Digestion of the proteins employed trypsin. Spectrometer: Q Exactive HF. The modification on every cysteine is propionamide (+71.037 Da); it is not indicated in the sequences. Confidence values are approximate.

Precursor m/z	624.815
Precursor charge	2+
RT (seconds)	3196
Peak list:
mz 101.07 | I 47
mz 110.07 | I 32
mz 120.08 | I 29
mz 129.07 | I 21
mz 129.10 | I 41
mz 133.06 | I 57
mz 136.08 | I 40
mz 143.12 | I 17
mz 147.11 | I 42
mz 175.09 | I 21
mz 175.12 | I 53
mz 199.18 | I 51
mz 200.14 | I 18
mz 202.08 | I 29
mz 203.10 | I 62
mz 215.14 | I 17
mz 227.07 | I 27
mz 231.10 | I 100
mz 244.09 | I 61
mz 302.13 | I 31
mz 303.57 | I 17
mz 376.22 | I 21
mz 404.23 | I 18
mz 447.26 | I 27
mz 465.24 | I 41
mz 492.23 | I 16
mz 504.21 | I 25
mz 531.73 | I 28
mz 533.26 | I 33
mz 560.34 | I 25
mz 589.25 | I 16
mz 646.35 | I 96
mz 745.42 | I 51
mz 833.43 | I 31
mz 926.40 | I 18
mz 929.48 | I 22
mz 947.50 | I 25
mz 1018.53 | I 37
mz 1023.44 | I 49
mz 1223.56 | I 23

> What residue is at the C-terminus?
Residue: arginine (R).

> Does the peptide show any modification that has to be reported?
Yes, modified as follows: oxidation on W4.

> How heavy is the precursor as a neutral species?
M = (m/z − 1.00728) × 2 = 1247.615 Da.

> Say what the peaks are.
231.10 (b2+); 646.35 (y6+); 203.10 (a2+); 175.12 (y1+); 745.42 (y7+); 101.07 (int(AG-CO)); 465.24 (y8-H2O++); 1018.53 (y9+); 533.26 (y5+); 302.13 (b3+); 947.50 (y8+); 504.21 (b4+); 929.48 (y8-H2O+); 129.07 (int(AG)); 404.23 (y4+)

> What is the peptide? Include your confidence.
TEAW[Oxidation]VLETAGR
How sure: 0.90

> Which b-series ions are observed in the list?
b2, b3 and b4.

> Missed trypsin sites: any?
None were missed.

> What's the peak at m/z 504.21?
At m/z 504.21: b4+, corresponding to the first 4 residues (TEAW), charge 1+.

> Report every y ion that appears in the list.
y1, y4, y5, y6, y7, y8 and y9.